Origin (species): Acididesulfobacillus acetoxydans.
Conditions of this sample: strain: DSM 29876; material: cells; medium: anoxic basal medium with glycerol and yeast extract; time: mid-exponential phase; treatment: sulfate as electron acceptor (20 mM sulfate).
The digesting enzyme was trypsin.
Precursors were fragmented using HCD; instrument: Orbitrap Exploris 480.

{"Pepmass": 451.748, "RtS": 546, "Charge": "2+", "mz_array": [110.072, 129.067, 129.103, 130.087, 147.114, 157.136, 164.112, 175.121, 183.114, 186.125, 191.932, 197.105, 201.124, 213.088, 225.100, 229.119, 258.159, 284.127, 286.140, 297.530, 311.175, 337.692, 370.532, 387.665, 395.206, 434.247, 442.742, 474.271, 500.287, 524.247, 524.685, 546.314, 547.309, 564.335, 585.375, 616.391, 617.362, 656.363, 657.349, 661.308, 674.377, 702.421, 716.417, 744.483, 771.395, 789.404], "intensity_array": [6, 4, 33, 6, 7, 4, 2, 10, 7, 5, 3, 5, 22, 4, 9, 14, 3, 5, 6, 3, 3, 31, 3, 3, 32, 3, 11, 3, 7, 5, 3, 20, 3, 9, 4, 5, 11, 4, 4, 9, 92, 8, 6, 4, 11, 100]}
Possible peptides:
1. IDGAGRWK (firm)
Modifications: none
Monoisotopic mass: 901.4770 Da
Matched intensity: 73%
Cleavages seen: 5 of 7
Protein match: Binding-protein-dependent transport system inner membrane component (DEACI_1308, A0A8S0Y2D3)
Location: 211-218
Protein's organism: Acididesulfobacillus acetoxydans
Ion assignments: {"129.067": "internal-GA", "129.103": "y1-H2O", "130.087": "y1-NH3", "147.114": "y1", "201.124": "a2", "229.119": "b2", "286.140": "b3", "337.692": "y6²⁺", "395.206": "y7²⁺", "442.742": "precursor-H2O²⁺", "546.314": "y4", "617.362": "y5", "657.349": "y6-NH3", "674.377": "y6", "771.395": "y7-H2O", "789.404": "y7"}